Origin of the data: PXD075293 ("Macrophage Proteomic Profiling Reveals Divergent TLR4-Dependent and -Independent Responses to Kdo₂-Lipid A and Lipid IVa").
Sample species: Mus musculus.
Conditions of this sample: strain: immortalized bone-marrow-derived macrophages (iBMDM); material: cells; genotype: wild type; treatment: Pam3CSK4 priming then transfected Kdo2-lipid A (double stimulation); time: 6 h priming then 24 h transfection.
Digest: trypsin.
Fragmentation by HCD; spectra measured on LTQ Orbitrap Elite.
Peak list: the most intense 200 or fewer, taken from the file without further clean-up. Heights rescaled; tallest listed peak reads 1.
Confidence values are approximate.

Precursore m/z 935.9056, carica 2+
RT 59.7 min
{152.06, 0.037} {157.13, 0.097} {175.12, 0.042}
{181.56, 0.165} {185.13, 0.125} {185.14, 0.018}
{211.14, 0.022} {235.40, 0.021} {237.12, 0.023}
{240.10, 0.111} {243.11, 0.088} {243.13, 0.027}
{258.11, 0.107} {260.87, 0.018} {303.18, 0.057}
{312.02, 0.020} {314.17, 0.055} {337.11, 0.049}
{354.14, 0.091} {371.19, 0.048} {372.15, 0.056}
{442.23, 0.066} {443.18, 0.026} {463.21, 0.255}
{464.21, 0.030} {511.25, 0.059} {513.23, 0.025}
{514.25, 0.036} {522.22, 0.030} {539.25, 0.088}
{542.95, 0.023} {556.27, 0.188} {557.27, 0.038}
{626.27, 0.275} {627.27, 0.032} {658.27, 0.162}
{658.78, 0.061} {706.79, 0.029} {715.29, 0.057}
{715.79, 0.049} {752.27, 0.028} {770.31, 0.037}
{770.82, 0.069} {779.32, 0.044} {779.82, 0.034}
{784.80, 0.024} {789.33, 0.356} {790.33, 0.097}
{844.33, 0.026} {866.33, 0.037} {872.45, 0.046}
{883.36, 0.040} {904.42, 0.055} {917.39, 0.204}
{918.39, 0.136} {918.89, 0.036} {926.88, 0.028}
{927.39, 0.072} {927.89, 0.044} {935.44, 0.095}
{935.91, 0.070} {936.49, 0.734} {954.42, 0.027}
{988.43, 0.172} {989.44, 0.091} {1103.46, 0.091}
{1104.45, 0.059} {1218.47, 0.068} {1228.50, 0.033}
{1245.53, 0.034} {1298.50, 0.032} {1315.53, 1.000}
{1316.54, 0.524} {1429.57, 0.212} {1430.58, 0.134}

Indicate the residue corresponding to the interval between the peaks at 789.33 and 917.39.
The difference is 128.06, which corresponds to glutamine (Q), residue mass 128.06.

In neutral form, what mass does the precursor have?
1869.797 Da, i.e. (m/z − 1.00728) × 2.

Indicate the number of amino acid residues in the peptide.
The peptide is 15 residues long.

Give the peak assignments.
175.12,y1
303.18,y2
463.21,y3
626.27,y4
789.33,y5
917.39,y6
988.43,y7
1103.46,y8
1218.47,y9
1315.53,y10
658.27,y10++
1429.57,y11
715.29,y11++
779.32,y12++
185.13,b2
314.17,b3
442.23,b4
556.27,b5
954.42,b9
1245.53,b11
1298.50,y10-NH3
706.79,y11-NH3++
770.31,y12-H2O++
770.82,y12-NH3++
539.25,b5-NH3
1228.50,b11-NH3
157.13,a2
927.39,parent-NH3++
935.91,parent++
240.10,EQ-H2O internal
243.11,QN internal
243.13,LE internal
258.11,EQ internal
354.14,EQN-H2O internal
371.19,LEQ internal
372.15,EQN internal
464.21,y3 isotope
557.27,b5 isotope
658.78,y10++ isotope
715.79,y11++ isotope
779.82,y12++ isotope
790.33,y5 isotope
918.39,y6 isotope
927.89,parent-NH3++ isotope
989.44,y7 isotope
1316.54,y10 isotope
1430.58,y11 isotope

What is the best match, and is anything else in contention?
ALEQNPDDAQYYC[+57.0215]QR
Estimated probability: 99%
Runners-up: none found

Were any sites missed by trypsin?
Zero.

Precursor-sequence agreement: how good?
From the calculated m/z, 935.9049, an error of +0.8 ppm follows.

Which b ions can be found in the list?
b2, b3, b4, b5, b9 and b11.

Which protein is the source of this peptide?
Protein SGT1 homolog (Sugt1, Q9CX34), residues 37 to 51.